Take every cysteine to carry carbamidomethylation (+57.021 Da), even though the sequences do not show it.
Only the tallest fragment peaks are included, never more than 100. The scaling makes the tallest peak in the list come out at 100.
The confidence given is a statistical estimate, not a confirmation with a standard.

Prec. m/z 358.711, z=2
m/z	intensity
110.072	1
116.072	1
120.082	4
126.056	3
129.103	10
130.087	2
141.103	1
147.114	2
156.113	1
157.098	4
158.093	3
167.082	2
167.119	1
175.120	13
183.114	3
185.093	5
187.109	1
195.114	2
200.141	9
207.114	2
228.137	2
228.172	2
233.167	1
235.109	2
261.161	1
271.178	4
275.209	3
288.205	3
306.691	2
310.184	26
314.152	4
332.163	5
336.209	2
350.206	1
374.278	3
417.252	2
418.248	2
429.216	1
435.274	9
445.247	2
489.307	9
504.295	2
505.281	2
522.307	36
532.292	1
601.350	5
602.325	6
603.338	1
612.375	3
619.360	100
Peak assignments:
619.36,y5
522.31,y4
310.18,y5²⁺
175.12,y1
435.27,y3
601.35,y5-H2O
332.16,int PSF
185.09,int PS
314.15,int PSF-H2O
120.08,imm(F)
271.18,y2-NH3
157.10,int PS-CO
288.21,y2
158.09,y1-NH3
235.11,int SF
207.11,int SF-CO
418.25,y3-NH3
167.08,int PS-H2O
445.25,int PSFL
505.28,y4-NH3
195.11,b2
504.30,y4-H2O
167.12,a2
233.17,int FL-CO
429.22,b4
261.16,int FL
Top hit: PPSFLR
Reliability: 0.50
Lower-ranked matches: PPSFIR (0.50)
Precursor neutral mass: 715.407 Da

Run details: The origin of the sample is Homo sapiens. The protein sample was treated with trypsin for digestion. Fragmentation by HCD.